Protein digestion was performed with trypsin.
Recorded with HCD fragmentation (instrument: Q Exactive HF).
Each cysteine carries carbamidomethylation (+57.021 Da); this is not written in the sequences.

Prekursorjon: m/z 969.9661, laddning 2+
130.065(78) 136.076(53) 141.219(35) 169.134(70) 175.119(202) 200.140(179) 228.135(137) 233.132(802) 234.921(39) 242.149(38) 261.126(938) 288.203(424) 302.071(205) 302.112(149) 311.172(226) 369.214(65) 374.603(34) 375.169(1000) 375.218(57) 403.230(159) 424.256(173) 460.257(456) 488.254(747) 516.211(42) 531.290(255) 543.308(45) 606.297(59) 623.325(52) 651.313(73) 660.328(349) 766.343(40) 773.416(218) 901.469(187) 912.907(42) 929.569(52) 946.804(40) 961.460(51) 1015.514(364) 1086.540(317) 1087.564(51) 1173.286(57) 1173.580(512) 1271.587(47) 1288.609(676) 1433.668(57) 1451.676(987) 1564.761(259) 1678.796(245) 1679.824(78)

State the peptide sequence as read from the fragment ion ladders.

Precursor m/z 969.9661 at 2+ works out to 1937.918 Da neutral mass.

With water plus a proton (19.018) as the starting point, the y ladder from the C-terminus reads:
y1 175.119: +156.101 = R
y2 288.203: +113.084 = L/I
y3 403.230: +115.027 = D
y4 531.290: +128.060 = Q
y5 660.328: +129.038 = E
y6 773.416: +113.088 = L/I
y7 901.469: +128.053 = Q
y8 1015.514: +114.045 = N
y9 1086.540: +71.026 = A
y10 1173.580: +87.040 = S
y11 1288.609: +115.029 = D
y12 1451.676: +163.067 = Y
y13 1564.761: +113.085 = L/I
y14 1678.796: +114.035 = N
Last y -> MH+ (whole peptide): 260.13 = perhaps L/I + M(+15.99), or P + Y (order unknown)

The b series goes from the N-terminus, and its starting value is a proton (1.007):
b2 261.126: +260.119 = perhaps L/I + M(+15.99), or P + Y (order unknown)
b3 375.169: +114.043 = N
b4 488.254: +113.085 = L/I
b5 651.313: +163.059 = Y
b6 766.343: +115.030 = D

The steps fix [260.119 Da]NLYDSANQLEQDLR, where a mass stands for residues that they leave open. L is written for L/I.

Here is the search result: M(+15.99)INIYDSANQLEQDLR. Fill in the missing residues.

260.119 Da is M(+15.99)I, whose residues add up to 260.119.
The whole peptide comes to 1937.915 Da, against 1937.918 measured.

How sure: confident, 99%
Matched peaks:
175.119,y(1)
288.203,y(2)
403.230,y(3)
531.290,y(4)
660.328,y(5)
773.416,y(6)
901.469,y(7)
1015.514,y(8)
1086.540,y(9)
1173.580,y(10)
1288.609,y(11)
1451.676,y(12)
1564.761,y(13)
1678.796,y(14)
261.126,b(2)
375.169,b(3)
488.254,b(4)
651.313,b(5)
766.343,b(6)
1271.587,y(11)-17
1433.668,y(12)-18
311.172,b(3)-64
424.256,b(4)-64
233.132,a(2)
460.257,a(4)
623.325,a(5)
961.460,p-17^2
200.140,internal IN-28
228.135,internal IN
242.149,internal QL
136.076,immonium Y